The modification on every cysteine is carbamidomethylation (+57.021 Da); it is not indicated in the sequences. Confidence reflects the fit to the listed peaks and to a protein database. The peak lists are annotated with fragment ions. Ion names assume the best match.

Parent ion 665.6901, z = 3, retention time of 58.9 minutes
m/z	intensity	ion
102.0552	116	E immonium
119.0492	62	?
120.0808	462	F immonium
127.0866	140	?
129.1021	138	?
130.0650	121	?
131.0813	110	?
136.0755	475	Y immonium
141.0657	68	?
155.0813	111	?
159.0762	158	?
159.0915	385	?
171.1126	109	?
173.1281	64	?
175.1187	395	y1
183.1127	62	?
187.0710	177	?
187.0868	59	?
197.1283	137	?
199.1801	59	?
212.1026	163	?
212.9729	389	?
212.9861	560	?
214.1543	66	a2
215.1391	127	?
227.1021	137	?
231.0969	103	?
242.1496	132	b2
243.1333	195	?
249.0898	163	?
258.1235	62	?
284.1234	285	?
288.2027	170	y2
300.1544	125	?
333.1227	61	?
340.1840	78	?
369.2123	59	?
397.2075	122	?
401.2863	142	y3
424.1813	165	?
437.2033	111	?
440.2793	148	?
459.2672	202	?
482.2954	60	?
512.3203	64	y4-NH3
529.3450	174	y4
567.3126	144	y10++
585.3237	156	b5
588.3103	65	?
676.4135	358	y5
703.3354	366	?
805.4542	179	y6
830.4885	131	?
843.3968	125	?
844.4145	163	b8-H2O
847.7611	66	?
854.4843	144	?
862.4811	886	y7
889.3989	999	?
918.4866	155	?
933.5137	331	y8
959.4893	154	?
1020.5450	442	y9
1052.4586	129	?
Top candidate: QLTEIYGGLSAGEFQLIR, probability 99%
Chemical formula: C90H143N23O28
Calculated monoisotopic mass: 1994.0473 Da
Precursor mass error: +0.6 ppm
Explained intensity: 39%
Bonds covered: 12 of 17
Species: Homo sapiens
Residues whose order the peaks leave open: Q1-L2, T3-I5, Y6-G8

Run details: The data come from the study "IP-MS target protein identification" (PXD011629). Conditions of this sample: material: SDS-PAGE gel band of immunoprecipitate; treatment: immunoprecipitation with monoclonal antibody; extract: antibody pull-down, in-gel digest. The digesting enzyme was trypsin. Fragmentation mode: HCD.